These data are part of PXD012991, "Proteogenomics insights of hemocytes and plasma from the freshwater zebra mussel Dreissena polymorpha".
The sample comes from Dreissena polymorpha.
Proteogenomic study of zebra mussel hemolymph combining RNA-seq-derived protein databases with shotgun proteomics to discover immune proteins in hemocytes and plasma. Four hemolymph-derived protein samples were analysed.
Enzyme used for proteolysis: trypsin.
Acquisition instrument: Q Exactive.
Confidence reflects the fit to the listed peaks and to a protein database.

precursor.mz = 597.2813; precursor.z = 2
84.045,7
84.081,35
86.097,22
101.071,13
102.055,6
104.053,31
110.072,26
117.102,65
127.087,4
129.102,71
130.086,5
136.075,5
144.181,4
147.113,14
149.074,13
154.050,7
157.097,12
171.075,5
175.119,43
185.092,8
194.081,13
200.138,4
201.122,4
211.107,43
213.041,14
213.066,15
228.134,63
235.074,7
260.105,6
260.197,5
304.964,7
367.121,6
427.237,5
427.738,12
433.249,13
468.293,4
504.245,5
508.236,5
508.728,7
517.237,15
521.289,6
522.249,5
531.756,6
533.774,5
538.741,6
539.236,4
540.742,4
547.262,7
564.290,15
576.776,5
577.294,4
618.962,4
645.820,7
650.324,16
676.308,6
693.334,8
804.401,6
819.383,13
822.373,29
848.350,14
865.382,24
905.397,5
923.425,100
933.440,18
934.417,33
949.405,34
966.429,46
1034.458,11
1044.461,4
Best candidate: VQTGDEMSK[+43.0058]R, 90%
Mods: carbamylation on K9
Monoisotopic mass: 1192.5506 Da
Mass error: -2.2 ppm
Bonds covered: 7 of 9
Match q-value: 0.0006
Protein's organism: Dreissena polymorpha
Order not fixed by the main ion series: V1-Q2, G4-D5
Peak labels:
84.045 → imm. E-H2O
101.071 → imm. Q
102.055 → imm. E
104.053 → imm. M
175.119 → y(1)
200.138 → a(2)
211.107 → b(2)-NH3
228.134 → b(2)
433.249 → y(3)
538.741 → y(9)-H2O²⁺
539.236 → y(9)-NH3²⁺
547.262 → y(4)-NH3
564.290 → y(4)
676.308 → y(5)-NH3
693.334 → y(5)
848.350 → b(8)
865.382 → y(7)
949.405 → y(8)-NH3
966.429 → y(8)